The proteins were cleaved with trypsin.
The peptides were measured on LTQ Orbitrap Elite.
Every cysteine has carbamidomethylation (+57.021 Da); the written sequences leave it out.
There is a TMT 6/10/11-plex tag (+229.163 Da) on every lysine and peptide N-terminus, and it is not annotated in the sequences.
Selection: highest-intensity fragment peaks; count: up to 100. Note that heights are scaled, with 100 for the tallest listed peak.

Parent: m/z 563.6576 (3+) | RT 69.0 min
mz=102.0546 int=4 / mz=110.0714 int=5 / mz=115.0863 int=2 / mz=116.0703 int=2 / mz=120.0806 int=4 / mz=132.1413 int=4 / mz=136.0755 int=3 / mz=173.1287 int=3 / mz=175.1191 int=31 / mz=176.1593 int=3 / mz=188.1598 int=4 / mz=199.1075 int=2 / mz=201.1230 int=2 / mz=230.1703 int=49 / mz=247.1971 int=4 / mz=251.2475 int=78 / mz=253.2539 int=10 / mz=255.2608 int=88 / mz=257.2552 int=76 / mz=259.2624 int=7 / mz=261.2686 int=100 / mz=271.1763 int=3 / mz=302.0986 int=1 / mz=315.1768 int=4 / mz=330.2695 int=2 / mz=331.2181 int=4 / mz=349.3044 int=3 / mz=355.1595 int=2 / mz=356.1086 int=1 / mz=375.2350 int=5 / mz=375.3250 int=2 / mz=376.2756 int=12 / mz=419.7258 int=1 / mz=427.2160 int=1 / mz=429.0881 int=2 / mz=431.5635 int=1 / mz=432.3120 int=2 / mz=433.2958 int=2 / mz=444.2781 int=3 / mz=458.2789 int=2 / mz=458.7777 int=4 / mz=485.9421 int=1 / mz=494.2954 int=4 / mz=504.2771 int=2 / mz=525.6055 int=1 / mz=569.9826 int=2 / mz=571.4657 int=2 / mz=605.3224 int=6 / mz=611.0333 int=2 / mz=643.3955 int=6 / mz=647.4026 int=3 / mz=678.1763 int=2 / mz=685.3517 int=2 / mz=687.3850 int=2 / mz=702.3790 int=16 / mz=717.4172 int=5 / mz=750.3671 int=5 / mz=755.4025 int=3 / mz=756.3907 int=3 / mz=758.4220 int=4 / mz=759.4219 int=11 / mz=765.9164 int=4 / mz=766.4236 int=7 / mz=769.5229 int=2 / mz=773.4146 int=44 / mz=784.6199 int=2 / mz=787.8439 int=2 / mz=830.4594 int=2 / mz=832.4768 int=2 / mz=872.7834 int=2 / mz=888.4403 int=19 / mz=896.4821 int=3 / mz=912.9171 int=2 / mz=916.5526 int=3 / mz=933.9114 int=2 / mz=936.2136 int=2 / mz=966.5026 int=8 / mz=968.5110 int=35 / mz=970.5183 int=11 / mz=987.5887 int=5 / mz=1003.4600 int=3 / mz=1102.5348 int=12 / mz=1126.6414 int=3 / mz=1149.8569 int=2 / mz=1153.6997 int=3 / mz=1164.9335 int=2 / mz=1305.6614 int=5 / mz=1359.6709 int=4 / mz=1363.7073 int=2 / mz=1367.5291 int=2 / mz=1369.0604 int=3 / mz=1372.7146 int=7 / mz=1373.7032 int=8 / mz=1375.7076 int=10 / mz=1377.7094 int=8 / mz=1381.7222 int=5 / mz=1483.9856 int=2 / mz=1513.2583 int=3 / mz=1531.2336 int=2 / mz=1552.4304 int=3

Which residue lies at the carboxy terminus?
Residue: arginine (R).

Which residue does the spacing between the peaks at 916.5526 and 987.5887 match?
It works out to 71.0361, which fits alanine (A) (residue mass 71.0371).

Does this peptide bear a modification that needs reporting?
No, nothing to report.

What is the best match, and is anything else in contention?
- KVDDAPTESLR (99%)

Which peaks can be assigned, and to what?
175.1191 y1 +R
375.2350 y3 +SL
504.2771 y4 +E
605.3224 y5 +T
702.3790 y6 +P
773.4146 y7 +A
888.4403 y8 +D
1003.4600 y9 +D
1102.5348 y10 +V
916.5526 b4
458.7777 b4++
987.5887 b5 +A
494.2954 b5++
271.1763 y2-NH3
685.3517 y6-NH3
755.4025 y7-H2O
756.3907 y7-NH3
102.0546 imm E
230.1703 tag ion